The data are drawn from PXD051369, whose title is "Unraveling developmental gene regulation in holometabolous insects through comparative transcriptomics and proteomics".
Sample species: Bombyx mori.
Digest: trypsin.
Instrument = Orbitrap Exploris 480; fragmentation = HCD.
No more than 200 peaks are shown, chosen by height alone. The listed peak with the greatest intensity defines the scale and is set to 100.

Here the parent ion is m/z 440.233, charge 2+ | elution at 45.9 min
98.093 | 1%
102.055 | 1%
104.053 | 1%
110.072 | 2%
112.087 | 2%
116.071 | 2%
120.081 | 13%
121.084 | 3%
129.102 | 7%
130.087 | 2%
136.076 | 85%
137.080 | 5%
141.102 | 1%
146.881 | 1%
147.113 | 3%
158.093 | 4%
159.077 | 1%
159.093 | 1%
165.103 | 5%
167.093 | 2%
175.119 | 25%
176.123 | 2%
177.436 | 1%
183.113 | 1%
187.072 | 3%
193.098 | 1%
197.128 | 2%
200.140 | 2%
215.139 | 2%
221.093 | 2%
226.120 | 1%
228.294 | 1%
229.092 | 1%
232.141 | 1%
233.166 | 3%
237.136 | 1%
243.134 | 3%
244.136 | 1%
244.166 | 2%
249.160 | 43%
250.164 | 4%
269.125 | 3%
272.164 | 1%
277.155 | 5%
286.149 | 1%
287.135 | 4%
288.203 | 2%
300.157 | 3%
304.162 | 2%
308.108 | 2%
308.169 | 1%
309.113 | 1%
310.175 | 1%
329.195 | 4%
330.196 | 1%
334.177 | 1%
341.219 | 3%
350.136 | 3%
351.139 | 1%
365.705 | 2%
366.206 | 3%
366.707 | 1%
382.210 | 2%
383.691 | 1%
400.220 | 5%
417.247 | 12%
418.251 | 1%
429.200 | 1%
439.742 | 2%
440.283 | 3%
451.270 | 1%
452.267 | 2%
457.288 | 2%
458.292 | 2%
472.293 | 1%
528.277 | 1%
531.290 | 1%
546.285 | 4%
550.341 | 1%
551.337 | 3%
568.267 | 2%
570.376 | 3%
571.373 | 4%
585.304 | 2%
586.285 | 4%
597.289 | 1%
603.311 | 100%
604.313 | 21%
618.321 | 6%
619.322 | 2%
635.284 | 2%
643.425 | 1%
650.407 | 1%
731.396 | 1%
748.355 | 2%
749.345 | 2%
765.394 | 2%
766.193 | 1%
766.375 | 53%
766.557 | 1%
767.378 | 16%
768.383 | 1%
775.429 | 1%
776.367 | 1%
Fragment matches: 175.119 -> y1, 304.162 -> y2, 417.247 -> y3, 546.285 -> y4, 603.311 -> y5, 766.375 -> y6, 383.691 -> y6^2, 277.155 -> b2, 334.177 -> b3, 158.093 -> y1-NH3, 286.149 -> y2-H2O, 287.135 -> y2-NH3, 400.220 -> y3-NH3, 528.277 -> y4-H2O, 585.304 -> y5-H2O, 586.285 -> y5-NH3, 749.345 -> y6-NH3, 249.160 -> a2, 159.077 -> internal GE-CO, 187.072 -> internal GE, 193.098 -> internal YG-CO, 215.139 -> internal EL-CO, 221.093 -> internal YG, 243.134 -> internal EL, 300.157 -> internal GEL, 350.136 -> internal YGE, 429.200 -> internal GELE, 102.055 -> imm(E), 112.087 -> imm(R-NH3), 136.076 -> imm(Y), 137.080 -> imm(Y) M+1, 176.123 -> y1 M+1, 244.136 -> internal EL M+1, 250.164 -> a2 M+1, 351.139 -> internal YGE M+1, 418.251 -> y3 M+1, 604.313 -> y5 M+1, 767.378 -> y6 M+1, 768.383 -> y6 M+2
Best hit: LYGELER [99%]
Mods: none; Molecular formula: C39H62N10O13; Monoisotopic mass: 878.4498 Da; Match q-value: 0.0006